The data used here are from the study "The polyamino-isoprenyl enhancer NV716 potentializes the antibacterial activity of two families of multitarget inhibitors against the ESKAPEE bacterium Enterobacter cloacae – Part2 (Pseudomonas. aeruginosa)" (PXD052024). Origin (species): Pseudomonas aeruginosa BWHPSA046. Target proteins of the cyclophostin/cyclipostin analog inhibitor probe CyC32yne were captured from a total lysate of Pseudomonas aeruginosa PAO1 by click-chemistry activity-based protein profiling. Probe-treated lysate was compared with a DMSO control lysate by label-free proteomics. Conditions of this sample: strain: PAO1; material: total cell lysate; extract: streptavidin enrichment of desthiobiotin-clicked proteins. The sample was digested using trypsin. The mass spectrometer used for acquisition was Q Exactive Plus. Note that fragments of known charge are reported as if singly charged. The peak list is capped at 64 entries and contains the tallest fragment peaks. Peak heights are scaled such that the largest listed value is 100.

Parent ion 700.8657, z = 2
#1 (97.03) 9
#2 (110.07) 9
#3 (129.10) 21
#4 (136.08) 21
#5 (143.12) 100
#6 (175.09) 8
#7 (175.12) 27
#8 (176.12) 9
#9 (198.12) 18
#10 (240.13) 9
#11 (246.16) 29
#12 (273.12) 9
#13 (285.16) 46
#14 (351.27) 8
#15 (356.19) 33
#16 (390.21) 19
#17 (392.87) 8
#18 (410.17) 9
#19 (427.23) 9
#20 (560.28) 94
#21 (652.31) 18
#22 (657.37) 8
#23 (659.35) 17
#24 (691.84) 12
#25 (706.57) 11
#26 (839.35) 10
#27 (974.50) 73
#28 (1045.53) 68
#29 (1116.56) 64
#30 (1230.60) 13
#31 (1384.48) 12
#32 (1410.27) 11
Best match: [+57.0215]-LNAAGTNAQLGASR
Reliability: 0.30
Alternative assignments: none
Precursor neutral mass: 1399.717 Da
Assignments:
m/z 175.12: y1
m/z 390.21: y4
m/z 974.50: y10
m/z 1045.53: y11
m/z 1116.56: y12
m/z 1230.60: y13
m/z 285.16: b2
m/z 356.19: b3
m/z 427.23: b4
m/z 143.12: a1
m/z 273.12: internal GTN